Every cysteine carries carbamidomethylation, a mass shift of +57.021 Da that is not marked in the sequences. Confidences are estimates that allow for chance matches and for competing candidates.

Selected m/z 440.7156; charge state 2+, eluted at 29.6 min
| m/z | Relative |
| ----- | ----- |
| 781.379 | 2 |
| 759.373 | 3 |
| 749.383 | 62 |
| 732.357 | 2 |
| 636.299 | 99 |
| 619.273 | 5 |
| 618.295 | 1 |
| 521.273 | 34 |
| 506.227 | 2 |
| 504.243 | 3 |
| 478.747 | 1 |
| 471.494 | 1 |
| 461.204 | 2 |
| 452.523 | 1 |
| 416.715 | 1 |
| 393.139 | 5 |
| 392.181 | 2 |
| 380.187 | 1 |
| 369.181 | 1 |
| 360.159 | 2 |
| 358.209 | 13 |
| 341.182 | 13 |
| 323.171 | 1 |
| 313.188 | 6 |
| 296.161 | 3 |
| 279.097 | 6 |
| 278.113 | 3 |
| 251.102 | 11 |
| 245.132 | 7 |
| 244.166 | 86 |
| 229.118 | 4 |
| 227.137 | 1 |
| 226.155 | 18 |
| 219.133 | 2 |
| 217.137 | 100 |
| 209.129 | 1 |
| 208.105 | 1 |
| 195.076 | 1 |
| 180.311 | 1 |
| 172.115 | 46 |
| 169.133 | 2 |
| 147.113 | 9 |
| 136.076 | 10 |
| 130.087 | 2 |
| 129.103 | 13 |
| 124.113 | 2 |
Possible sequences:
#1 MLDYNPK, very strong, 99%
Theoretical neutral mass: 879.4160 Da
From protein: Noelin (OLFM1, Q99784)
Protein's organism: Homo sapiens
Explained peaks: 129.103 (y1-H2O), 130.087 (y1-NH3), 136.076 (imm Y), 147.113 (y1), 217.137 (a2), 226.155 (y2-H2O), 227.137 (y2-NH3), 229.118 (int. LD), 244.166 (y2), 245.132 (b2), 251.102 (int. DY-CO), 278.113 (int. YN), 279.097 (int. DY), 341.182 (y3-NH3), 358.209 (y3), 360.159 (b3), 392.181 (int. LDY), 393.139 (int. DYN), 504.243 (y4-NH3), 506.227 (int. LDYN), 521.273 (y4), 619.273 (y5-NH3), 636.299 (y5), 732.357 (y6-NH3), 749.383 (y6)

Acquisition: Sample origin: Homo sapiens. Dissociation method: HCD.